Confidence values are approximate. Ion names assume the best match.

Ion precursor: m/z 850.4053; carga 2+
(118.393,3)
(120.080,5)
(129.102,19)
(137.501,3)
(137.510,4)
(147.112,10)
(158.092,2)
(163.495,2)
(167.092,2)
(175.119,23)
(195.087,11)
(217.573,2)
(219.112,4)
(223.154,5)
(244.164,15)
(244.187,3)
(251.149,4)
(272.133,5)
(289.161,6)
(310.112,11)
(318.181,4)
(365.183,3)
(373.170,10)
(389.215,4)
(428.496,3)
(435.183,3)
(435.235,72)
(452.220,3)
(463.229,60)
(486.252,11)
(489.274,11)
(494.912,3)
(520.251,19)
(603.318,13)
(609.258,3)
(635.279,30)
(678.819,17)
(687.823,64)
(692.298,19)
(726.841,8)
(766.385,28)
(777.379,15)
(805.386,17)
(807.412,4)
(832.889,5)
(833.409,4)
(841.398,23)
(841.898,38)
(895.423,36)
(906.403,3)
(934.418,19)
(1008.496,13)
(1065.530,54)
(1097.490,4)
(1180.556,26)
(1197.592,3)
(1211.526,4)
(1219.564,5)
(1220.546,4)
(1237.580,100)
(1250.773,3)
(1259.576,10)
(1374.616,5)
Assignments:
- y1 +R, 175.119
- y2 +N, 289.161
- y4 +SL, 489.274
- y5 +N, 603.318
- y6 +Y, 766.385
- y7 +E, 895.423
- y8 +I, 1008.496
- y9 +G, 1065.530
- y10 +D, 1180.556
- y11 +G, 1237.580
- y12 +H, 1374.616
- y12^2, 687.823
- b4, 463.229
- b5 +G, 520.251
- b6 +D, 635.279
- b7 +G, 692.298
- b8 +I, 805.386
- b9 +E, 934.418
- b10 +Y, 1097.490
- b11 +N, 1211.526
- y1-NH3, 158.092
- y2-NH3, 272.133
- y11-H2O, 1219.564
- y11-NH3, 1220.546
- y12-H2O^2, 678.819
- a4, 435.235
- precursor-H2O^2, 841.398
- precursor-NH3^2, 841.898
- internal HG-CO, 167.092
- internal HG, 195.087
- internal LH-CO, 223.154
- internal LH, 251.149
- internal HGD, 310.112
Best candidate: [Gln->pyro-Glu]-QTLHGDGIEYNSLNR [near certain]
Chemical formula: C72H110N22O26
Error: -0.1 ppm
Share of listed intensity explained: 81%
Cleavages seen: 11 of 14
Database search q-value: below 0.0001
Order not fixed by the main ion series: Q1-L3, S12-L13

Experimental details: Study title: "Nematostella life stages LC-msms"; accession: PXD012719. Organism of origin: Nematostella vectensis. The proteins were cleaved with trypsin. Fragmentation was carried out by HCD, with Q Exactive as the instrument.